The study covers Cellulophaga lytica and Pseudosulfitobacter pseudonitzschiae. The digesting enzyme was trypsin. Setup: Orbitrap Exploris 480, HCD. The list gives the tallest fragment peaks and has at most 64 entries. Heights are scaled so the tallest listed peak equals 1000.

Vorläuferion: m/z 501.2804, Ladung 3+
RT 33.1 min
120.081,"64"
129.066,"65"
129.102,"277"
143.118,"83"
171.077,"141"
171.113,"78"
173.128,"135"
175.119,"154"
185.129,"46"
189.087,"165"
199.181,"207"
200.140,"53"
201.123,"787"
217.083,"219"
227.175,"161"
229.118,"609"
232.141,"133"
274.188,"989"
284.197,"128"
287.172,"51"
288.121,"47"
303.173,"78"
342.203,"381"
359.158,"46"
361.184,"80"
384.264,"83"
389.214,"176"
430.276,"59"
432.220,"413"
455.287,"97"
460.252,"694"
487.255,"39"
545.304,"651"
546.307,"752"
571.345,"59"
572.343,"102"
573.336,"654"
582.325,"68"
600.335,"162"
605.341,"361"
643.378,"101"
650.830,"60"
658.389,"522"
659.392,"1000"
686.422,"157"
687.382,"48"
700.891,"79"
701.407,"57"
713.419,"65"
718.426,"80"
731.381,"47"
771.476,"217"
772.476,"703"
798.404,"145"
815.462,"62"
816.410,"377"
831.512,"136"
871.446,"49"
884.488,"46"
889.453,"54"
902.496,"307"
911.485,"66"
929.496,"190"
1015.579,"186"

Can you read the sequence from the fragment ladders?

In neutral form, the 3+ precursor at m/z 501.2804 has a mass of 1500.819 Da.

y series read C-terminus first; origin at water plus a proton (19.018):
y1 175.119: +156.101 = R
y2 274.188: +99.069 = V
y3 389.214: +115.026 = D
y4 460.252: +71.038 = A
y5 573.336: +113.084 = L/I
y6 686.422: +113.086 = L/I
y7 815.462: +129.040 = E
y8 902.496: +87.034 = S
y9 1015.579: +113.083 = L/I
Final y -> MH+: 486.25 = an unresolved gap

b ladder from the N-terminus, baseline proton = 1.007:
b2 217.083: +216.076 = perhaps C + L/I, or D + T, or E + S (order unknown)
b3 288.121: +71.038 = A
b4 359.158: +71.037 = A
b5 487.255: +128.097 = K
b6 600.335: +113.080 = L/I
b8 816.410: +216.075 = perhaps C + L/I, or D + T, or E + S (order unknown)
b9 929.496: +113.086 = L/I

What the steps support is [216.076 Da]AAKLSELLADVR; they leave the rest open. I and L are not distinguished.

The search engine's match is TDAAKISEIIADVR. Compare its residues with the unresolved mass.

216.076: TD, 216.075 by calculation
Calculated mass 1500.815 Da; observed 1500.819 Da.

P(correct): 0.99
Fragment annotation:
m/z 274.188: y2
m/z 460.252: y4
m/z 573.336: y5
m/z 816.410: b8
m/z 902.496: y8
m/z 217.083: b2
m/z 929.496: b9
m/z 1015.579: y9
m/z 389.214: y3
m/z 189.087: a2
m/z 600.335: b6
m/z 686.422: y6
m/z 175.119: y1
m/z 798.404: b8-H2O
m/z 572.343: y10 2+
m/z 643.378: y12 2+
m/z 384.264: internal AAKI
m/z 700.891: y13 2+
m/z 582.325: b6-H2O
m/z 911.485: b9-H2O
m/z 815.462: y7
m/z 287.172: y5 2+
m/z 288.121: b3
m/z 359.158: b4
m/z 884.488: y8-H2O
m/z 487.255: b5
Further peaks fit a co-eluting peptide: DIILLAEGR, 2+, precursor 500.30. Ions: b2 229.118, y2 232.141, b3 342.203, y3 361.184, y4 432.220, b4 455.287, y5 545.304, y6 658.389, y7 771.476